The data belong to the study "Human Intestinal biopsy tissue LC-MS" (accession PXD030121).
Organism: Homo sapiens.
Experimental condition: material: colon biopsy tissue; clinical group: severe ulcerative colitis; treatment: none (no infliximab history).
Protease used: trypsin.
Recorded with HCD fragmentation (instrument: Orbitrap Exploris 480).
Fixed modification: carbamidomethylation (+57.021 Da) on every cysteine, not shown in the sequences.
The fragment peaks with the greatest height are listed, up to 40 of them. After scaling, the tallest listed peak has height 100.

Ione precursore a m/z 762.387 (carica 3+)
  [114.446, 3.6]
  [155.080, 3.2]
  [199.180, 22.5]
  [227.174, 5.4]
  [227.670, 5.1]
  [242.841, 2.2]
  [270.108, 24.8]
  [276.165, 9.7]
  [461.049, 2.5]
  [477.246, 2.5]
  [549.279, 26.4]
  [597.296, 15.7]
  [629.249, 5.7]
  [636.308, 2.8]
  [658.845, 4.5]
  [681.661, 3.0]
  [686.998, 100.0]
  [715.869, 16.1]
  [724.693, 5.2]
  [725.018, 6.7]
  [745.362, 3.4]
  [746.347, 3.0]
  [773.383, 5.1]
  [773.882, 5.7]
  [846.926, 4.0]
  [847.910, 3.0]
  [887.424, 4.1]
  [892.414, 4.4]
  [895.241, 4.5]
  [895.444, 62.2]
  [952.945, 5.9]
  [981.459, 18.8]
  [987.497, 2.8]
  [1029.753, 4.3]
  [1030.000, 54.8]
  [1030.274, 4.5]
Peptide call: ILPGDPFDNSSRPSQVVAETR
Posterior probability: 0.90
Next best: none found
PTMs: none
Formula: C98H157N29O34
Explained intensity: 77%
Bonds covered: 10 of 20
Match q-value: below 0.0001
Protein: Elongation factor 2 (EEF2, P13639)
Protein positions: 819-839
Observed mass: 2284.139 Da
Peptide ends: one end was not made by the enzyme
Fragment annotation:
686.998 → y19 3+
895.444 → y16 2+
1030.000 → y19 2+
270.108 → int(PGD)
199.180 → a2
981.459 → y18 2+
715.869 → y13 2+
276.165 → y2
952.945 → y17 2+
773.882 → y14 2+ iso1
629.249 → int(PGDPFD)
227.174 → b2
724.693 → y20 3+
773.383 → y14 2+
658.845 → y12 2+
846.926 → y15 2+
155.080 → int(PG)